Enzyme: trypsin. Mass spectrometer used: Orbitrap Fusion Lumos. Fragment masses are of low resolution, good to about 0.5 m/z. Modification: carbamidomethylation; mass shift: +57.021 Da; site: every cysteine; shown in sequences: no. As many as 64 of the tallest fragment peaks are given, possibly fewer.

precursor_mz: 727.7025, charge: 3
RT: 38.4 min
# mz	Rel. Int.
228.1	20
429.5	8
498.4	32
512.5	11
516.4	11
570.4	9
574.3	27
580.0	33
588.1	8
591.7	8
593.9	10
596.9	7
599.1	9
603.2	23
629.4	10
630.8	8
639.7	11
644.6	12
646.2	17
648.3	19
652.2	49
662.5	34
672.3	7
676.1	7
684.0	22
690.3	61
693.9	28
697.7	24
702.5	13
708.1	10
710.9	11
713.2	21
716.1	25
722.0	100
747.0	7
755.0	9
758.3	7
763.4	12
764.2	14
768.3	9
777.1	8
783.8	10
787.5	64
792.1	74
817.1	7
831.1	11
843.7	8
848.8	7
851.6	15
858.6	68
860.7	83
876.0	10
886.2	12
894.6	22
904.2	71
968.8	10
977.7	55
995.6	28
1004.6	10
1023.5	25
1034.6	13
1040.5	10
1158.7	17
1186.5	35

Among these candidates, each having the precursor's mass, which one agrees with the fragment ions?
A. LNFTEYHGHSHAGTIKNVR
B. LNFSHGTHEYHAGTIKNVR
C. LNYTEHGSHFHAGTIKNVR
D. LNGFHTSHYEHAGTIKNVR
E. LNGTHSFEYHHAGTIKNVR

Answer: B

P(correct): 99%
Peak identities:
516.4 y4
629.4 y5
787.5 y7
858.6 y8
995.6 y9
498.4 y9++
1158.7 y10
580.0 y10++
644.6 y11++
713.2 y12++
763.4 y13++
792.1 y14++
860.7 y15++
574.3 y15+++
904.2 y16++
603.2 y16+++
977.7 y17++
652.2 y17+++
1034.6 y18++
690.3 y18+++
228.1 b2
894.6 b8
1023.5 b9
512.5 b9++
1186.5 b10
593.9 b10++
662.5 b11++
697.7 b12++
777.1 b14++
851.6 y15-H2O++
722.0 prec-H2O+++